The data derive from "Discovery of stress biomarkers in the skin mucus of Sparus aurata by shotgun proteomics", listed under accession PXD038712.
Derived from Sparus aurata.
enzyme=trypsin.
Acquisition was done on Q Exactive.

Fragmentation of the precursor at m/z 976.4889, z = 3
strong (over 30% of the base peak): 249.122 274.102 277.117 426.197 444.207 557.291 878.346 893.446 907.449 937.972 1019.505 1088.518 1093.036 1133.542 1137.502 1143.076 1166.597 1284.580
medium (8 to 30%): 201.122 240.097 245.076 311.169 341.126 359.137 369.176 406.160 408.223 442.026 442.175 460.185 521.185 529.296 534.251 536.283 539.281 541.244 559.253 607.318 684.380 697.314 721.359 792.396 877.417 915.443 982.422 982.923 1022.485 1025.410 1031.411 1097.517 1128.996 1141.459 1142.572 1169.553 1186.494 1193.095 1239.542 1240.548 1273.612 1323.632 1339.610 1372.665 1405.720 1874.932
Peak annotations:
- y13, 1405.72
- y18, 1874.93
- y18 2+, 937.97
- y19 2+ +Y, 1019.51
- y20 2+ +F, 1093.04
- y21 2+ +V, 1142.57
- y22 2+ +T, 1193.10
- y24 2+ +TC(+57.02), 1323.63
- y21 2+ isotope, 1143.08
Suggested sequence: AIPTC(+57.02)TVFYPSDAVSTERAVELSANTK
Certainty: 90%
Modifications: carbamidomethylation on C5
Calculated mass: 2926.4382 Da
Precursor error: +2.3 ppm
Cleavages seen: 7 of 26
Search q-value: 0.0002
Protein: Transketolase (TKTL2, A0A671USA3)
Position in protein: 448-474
Species: Sparus aurata
Measured neutral mass: 2926.445 Da
Stretches of unproven order: A1-P3, T4-C5, P10-V14, S15-K27